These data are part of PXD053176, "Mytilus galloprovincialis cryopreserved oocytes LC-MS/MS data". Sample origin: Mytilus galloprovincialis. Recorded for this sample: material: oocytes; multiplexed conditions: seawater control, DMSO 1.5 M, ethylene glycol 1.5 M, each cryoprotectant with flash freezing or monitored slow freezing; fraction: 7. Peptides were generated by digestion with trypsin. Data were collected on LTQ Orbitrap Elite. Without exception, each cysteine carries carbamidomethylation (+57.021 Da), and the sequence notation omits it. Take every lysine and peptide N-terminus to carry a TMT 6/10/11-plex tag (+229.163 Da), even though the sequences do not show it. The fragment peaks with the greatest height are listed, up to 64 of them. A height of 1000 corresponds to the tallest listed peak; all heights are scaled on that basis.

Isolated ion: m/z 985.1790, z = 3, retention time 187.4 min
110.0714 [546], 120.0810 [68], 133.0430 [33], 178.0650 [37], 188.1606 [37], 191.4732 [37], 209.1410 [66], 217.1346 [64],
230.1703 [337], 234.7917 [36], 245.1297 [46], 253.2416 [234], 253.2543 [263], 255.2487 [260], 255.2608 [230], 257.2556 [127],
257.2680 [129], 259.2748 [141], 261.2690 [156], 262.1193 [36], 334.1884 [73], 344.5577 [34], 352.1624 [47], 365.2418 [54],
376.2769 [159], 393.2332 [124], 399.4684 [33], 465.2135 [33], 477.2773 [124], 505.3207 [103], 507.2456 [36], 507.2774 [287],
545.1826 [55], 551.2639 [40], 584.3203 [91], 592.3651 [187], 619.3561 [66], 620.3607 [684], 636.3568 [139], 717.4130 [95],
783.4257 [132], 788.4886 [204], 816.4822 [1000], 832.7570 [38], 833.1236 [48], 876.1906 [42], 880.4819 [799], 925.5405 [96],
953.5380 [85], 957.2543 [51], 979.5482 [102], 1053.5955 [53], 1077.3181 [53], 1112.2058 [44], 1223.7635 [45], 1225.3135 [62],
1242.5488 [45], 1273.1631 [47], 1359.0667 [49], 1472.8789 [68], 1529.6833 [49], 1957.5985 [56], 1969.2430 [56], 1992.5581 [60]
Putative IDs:
1. YNIPVHVDCCLGGFLVPFMEK: 99%
Monoisotopic mass: 2952.5106 Da | Error: +1.5 ppm | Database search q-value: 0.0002 | Order taken from the database: V7-D8, C9-L15
Ion assignments:
110.0714 [546] "imm H", 120.0810 [68] "imm F", 133.0430 [33] "imm C(cam)", 178.0650 [37] "?", 188.1606 [37] "?", 191.4732 [37] "?", 209.1410 [66] "?", 217.1346 [64] "int(PF-CO)",
230.1703 [337] "tag ion", 234.7917 [36] "?", 245.1297 [46] "int(PF)", 253.2416 [234] "?", 253.2543 [263] "?", 255.2487 [260] "?", 255.2608 [230] "?", 257.2556 [127] "?",
257.2680 [129] "?", 259.2748 [141] "?", 261.2690 [156] "?", 262.1193 [36] "int(GGF)", 334.1884 [73] "int(PVH)", 344.5577 [34] "?", 352.1624 [47] "int(HVD)", 365.2418 [54] "a1+",
376.2769 [159] "y1+", 393.2332 [124] "b1+", 399.4684 [33] "?", 465.2135 [33] "?", 477.2773 [124] "b6++", 505.3207 [103] "y2+", 507.2456 [36] "?", 507.2774 [287] "b2+",
545.1826 [55] "?", 551.2639 [40] "?", 584.3203 [91] "b8++", 592.3651 [187] "a3+", 619.3561 [66] "?", 620.3607 [684] "b3+", 636.3568 [139] "y3+", 717.4130 [95] "b4+",
783.4257 [132] "y4+", 788.4886 [204] "a5+", 816.4822 [1000] "b5+", 832.7570 [38] "?", 833.1236 [48] "?", 876.1906 [42] "?", 880.4819 [799] "y5+", 925.5405 [96] "a6+",
953.5380 [85] "b6+", 957.2543 [51] "?", 979.5482 [102] "y6+", 1053.5955 [53] "?", 1077.3181 [53] "?", 1112.2058 [44] "?", 1223.7635 [45] "?", 1225.3135 [62] "?",
1242.5488 [45] "?", 1273.1631 [47] "?", 1359.0667 [49] "?", 1472.8789 [68] "?", 1529.6833 [49] "?", 1957.5985 [56] "?", 1969.2430 [56] "?", 1992.5581 [60] "?"